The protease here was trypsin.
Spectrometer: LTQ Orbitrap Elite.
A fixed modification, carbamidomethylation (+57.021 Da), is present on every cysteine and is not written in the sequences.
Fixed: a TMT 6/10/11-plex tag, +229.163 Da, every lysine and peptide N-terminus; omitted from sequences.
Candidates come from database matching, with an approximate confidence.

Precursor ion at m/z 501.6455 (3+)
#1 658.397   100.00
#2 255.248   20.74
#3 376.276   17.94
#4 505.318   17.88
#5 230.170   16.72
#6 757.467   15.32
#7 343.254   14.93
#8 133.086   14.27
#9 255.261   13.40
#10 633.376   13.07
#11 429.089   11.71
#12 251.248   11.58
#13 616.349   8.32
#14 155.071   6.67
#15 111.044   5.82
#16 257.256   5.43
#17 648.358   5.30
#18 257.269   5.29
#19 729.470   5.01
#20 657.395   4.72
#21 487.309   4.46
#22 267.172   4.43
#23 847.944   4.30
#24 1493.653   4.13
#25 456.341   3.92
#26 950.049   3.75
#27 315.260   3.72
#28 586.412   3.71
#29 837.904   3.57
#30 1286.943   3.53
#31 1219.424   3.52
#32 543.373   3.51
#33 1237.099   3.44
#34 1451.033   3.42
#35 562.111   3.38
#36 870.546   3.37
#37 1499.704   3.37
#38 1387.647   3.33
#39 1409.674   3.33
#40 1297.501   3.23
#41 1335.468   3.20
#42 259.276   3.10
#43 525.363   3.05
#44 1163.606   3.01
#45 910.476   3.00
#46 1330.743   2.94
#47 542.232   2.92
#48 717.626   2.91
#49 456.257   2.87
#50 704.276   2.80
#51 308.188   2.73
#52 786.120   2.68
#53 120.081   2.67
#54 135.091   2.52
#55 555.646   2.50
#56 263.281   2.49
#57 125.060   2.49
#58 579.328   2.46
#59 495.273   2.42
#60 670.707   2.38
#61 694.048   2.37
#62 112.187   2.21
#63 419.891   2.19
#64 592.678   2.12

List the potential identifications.
  LISDVIQEK	0.99

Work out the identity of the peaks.
230.17 is whole tag, 308.19 is y3-H2O++, 315.26 is a1, 343.25 is b1, 376.28 is y1, 456.34 is b2, 487.31 is y2-H2O, 505.32 is y2, 525.36 is b3-H2O, 543.37 is b3, 616.35 is y3-NH3, 633.38 is y3, 658.40 is b4, 729.47 is a5, 757.47 is b5, 870.55 is b6

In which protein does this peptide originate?
Glycerol-3-phosphate dehydrogenase [NAD(+)] (A0A3Q2EBD1), residues 132 to 140.

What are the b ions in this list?
b1, b2, b3, b4, b5 and b6.

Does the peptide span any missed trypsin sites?
None were missed.